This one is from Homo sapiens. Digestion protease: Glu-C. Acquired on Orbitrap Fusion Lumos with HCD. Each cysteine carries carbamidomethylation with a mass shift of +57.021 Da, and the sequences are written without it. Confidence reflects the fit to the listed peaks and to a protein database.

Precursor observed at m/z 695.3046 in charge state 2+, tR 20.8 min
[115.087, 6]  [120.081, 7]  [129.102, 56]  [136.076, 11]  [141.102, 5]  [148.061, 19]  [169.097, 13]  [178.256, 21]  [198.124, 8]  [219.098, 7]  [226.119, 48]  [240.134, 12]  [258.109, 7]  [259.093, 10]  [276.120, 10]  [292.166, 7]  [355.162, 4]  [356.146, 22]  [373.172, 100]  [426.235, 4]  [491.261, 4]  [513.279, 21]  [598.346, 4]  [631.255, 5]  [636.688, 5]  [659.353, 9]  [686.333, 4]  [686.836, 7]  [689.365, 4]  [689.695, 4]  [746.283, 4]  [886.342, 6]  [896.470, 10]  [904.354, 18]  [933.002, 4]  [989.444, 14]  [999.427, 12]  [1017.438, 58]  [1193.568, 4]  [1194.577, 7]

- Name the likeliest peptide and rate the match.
  1. KEEEDDSALPQE [99%]

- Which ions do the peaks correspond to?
  148.06 (y1); 198.12 (internal PQ-CO); 226.12 (internal PQ); 240.13 (b2-H2O); 258.11 (y2-H2O); 259.09 (y2-NH3); 276.12 (y2); 355.16 (y3-H2O); 356.15 (y3-NH3); 373.17 (y3); 631.26 (b5); 746.28 (b6); 886.34 (b8-H2O); 904.35 (b8); 989.44 (a9); 999.43 (b9-H2O); 1017.44 (b9)

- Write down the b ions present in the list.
  b5, b6, b8 and b9.

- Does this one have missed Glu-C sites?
  The number of missed sites is 3: after E2, E3 and E4.

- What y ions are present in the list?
  y1, y2 and y3.

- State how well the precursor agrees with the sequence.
  The theoretical value, m/z 695.3044, yields a relative error of +0.2 ppm.